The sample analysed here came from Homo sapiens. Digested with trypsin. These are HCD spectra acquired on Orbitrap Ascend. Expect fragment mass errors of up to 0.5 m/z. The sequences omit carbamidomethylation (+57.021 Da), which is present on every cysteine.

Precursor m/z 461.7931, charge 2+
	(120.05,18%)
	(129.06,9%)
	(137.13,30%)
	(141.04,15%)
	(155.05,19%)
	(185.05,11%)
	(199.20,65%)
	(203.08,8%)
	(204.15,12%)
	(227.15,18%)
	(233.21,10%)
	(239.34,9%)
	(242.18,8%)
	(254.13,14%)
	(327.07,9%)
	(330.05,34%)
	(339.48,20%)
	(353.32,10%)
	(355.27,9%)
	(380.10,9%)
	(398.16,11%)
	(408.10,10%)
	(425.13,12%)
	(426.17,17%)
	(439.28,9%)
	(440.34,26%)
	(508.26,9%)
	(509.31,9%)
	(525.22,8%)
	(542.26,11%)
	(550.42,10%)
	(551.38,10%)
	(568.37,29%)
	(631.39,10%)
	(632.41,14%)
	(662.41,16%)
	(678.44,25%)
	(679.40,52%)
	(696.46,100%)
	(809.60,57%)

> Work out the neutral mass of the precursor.
M = (m/z − 1.00728) × 2 = 921.572 Da.

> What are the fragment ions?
{"155.05": "y1", "254.13": "y2", "353.32": "y3", "440.34": "y4", "568.37": "y5", "696.46": "y6", "809.60": "y7", "227.15": "b2", "355.27": "b3", "137.13": "y1-H2O", "550.42": "y5-H2O", "678.44": "y6-H2O", "679.40": "y6-NH3", "199.20": "a2"}

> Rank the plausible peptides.
ILQQSVVK[Label:13C(6)15N(2)]
Assignment confidence: confident

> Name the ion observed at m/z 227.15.
Assignment for m/z 227.15: b2, i.e. the first 2 residues (IL), charge 1+.